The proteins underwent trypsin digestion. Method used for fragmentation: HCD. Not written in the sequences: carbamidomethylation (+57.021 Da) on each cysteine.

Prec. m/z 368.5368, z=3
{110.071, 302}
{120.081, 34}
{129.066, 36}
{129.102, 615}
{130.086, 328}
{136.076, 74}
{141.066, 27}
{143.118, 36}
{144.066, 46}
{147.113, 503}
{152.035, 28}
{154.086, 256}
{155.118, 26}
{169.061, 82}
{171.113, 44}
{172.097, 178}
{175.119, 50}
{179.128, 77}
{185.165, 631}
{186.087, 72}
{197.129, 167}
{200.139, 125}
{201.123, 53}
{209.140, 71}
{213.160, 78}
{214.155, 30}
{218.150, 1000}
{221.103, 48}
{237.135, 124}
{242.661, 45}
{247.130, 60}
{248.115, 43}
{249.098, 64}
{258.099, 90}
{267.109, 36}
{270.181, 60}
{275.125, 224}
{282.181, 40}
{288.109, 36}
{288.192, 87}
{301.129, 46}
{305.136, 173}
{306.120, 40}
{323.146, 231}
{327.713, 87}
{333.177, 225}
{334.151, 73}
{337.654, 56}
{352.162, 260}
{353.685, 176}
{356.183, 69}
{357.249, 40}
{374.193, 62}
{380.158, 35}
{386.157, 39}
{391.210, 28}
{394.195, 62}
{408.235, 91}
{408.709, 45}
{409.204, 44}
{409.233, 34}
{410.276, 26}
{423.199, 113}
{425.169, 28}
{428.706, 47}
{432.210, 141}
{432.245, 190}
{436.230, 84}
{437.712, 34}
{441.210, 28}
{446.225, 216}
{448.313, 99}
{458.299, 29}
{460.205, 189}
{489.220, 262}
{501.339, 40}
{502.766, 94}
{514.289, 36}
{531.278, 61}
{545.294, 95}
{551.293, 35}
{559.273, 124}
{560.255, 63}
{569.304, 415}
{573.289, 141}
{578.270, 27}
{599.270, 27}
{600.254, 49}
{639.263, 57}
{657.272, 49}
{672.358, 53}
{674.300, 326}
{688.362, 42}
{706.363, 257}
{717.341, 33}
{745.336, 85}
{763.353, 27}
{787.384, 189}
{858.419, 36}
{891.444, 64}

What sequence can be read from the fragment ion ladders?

Precursor neutral mass is 1102.589 Da (m/z 368.5368, charge state 3+).

The y-ion series, read from the C-terminus, with a start of 19.018 (water plus a proton):
y1 147.113: +128.095 = K
y2 218.150: +71.037 = A
y3 333.177: +115.027 = D
y4 432.245: +99.068 = V
y5 569.304: +137.059 = H
y6 706.363: +137.059 = H
y8 891.444: +185.081 = a gap consistent with A + N, or G + Q
The last y ion falls 212.15 short of MH+, which corresponds to a gap consistent with L/I + V

Reading from the N-terminal end, the b series starts at a proton (1.007):
b2 213.160: +212.153 = a gap consistent with L/I + V
b3 270.181: +57.021 = G
b(n) 672.358: +402.177 = residues not identified by this step

Between the cleavages of b 270.181 and y 706.363, by the precursor mass: 128.06 = Q

These steps get as far as <212.153>GQHHVDAK, leaving the gaps open.

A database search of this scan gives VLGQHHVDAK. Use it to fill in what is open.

212.153: VL, 212.152 by calculation
The whole peptide comes to 1102.588 Da, against 1102.589 measured.

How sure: 99%
Annotation: 218.150 is y2, 185.165 is a2, 129.102 is y1-18, 147.113 is y1, 569.304 is y5, 130.086 is y1-17, 110.071 is immonium H, 489.220 is internal-HHVD, 352.162 is internal-HVD, 706.363 is y6, 323.146 is internal-GQH, 333.177 is y3, 275.125 is internal-HH, 446.225 is y8^2, 432.245 is y4, 460.205 is internal-GQHH, 353.685 is y6^2, 200.139 is y2-18, 237.135 is internal-HV, 423.199 is internal-HVDA, 502.766 is y9^2, 436.230 is internal-LGQH, 213.160 is b2, 186.087 is internal-GQ, 209.140 is internal-HV-28, 891.444 is y8, 374.193 is internal-HHV, 270.181 is b3, 247.130 is internal-HH-28, 201.123 is y2-17, 672.358 is b6, 408.709 is y7-18^2, 409.204 is y7-17^2, 171.113 is internal-LG, 143.118 is internal-LG-28, 551.293 is y5-18, 437.712 is y8-17^2